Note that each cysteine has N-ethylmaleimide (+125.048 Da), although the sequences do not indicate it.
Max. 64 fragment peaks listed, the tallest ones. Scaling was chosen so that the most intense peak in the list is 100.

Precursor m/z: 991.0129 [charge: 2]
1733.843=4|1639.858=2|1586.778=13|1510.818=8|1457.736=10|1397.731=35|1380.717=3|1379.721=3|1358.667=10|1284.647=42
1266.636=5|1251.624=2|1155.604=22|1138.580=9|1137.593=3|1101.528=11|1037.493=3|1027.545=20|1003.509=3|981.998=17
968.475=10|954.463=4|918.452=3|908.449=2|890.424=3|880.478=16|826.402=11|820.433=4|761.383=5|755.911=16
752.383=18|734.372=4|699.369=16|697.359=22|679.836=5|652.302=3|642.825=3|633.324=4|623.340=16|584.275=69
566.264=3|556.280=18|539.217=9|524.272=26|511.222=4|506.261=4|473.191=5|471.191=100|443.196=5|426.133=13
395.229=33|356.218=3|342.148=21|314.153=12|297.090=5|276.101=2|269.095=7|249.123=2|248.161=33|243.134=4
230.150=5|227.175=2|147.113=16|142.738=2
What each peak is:
147.113: y1 +K
248.161: y2 +T
395.229: y3 +F
524.272: y4 +E
623.340: y5 +V
752.383: y6 +E
880.478: y7 +K
1027.545: y8 +F
1155.604: y9 +Q
1284.647: y10 +E
642.825: y10^2
1397.731: y11 +L
699.369: y11^2
1510.818: y12 +I
755.911: y12^2
1639.858: y13 +E
820.433: y13^2
342.148: b2 +CL
471.191: b3 +E
584.275: b4 +I
697.359: b5 +L
826.402: b6 +E
954.463: b7 +Q
1101.528: b8 +F
1358.667: b10 +KE
679.836: b10^2
1457.736: b11 +V
1586.778: b12 +E
1733.843: b13 +F
230.150: y2-18
506.261: y4-18
734.372: y6-18
1137.593: y9-18
1138.580: y9-17
1266.636: y10-18
1379.721: y11-18
1380.717: y11-17
566.264: b4-18
314.153: a2
443.196: a3
556.280: a4
981.998: parent-18^2
227.175: internal IL
243.134: internal LE
249.123: internal FT
356.218: internal LEI
Ranked matches:
1) CLEILEQFKEVEFTK, probable
PTMs: only the fixed ones
Molecular formula: C91H141N19O28S
Precursor mass error: +10.0 ppm
Share of listed intensity explained: 89%
Bonds covered: 13 of 14
Source protein: JIL-1 anchoring and stabilizing protein, isoform A (Jasper, Q9VAA9)

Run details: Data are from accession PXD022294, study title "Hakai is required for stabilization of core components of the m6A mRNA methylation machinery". Organism(s): Drosophila melanogaster. The sample: strain: S2R+; material: cells; silac mix: Hakai knockdown (heavy) vs lacZ control knockdown (light), forward. The digesting enzyme was trypsin. Fragmentation: HCD; instrument: Q Exactive Plus.